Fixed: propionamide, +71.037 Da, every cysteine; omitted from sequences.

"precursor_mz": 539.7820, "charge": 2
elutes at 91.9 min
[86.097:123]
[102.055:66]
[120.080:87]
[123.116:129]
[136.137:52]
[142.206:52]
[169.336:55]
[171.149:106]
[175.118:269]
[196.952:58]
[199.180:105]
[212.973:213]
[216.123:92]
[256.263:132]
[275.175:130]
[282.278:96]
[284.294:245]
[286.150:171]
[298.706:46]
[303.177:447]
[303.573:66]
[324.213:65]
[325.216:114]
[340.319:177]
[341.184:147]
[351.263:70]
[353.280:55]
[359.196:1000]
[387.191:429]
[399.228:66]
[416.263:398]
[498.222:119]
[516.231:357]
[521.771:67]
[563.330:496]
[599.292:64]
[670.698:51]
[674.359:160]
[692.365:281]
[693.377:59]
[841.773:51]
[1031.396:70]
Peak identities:
175.118  y1 +R
303.177  y2 +Q
416.263  y3 +L
563.330  y4 +F
692.365  y5 +E
286.150  b2 +ER
387.191  b3 +T
516.231  b4 +E
399.228  y3-17
674.359  y5-18
498.222  b4-18
102.055  a1
86.097  imm L/I
120.080  imm F
Peptide: ERTEFLQR
Confidence: 0.90
Mods: none
Chemical formula: C46H75N15O15
Monoisotopic mass: 1077.5567 Da
Matched intensity: 49%
Backbone bonds with an ion: 6 of 7
Protein match: Jun dimerization protein 2 (JDP2, A0AAA9SQQ1)
Residues: 152-159
Measured neutral mass: 1077.549 Da

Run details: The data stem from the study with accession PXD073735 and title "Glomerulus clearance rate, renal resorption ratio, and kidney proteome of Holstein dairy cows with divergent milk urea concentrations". Sample from Bos taurus. Digest: trypsin. Tandem mass spectra were obtained on Q Exactive HF.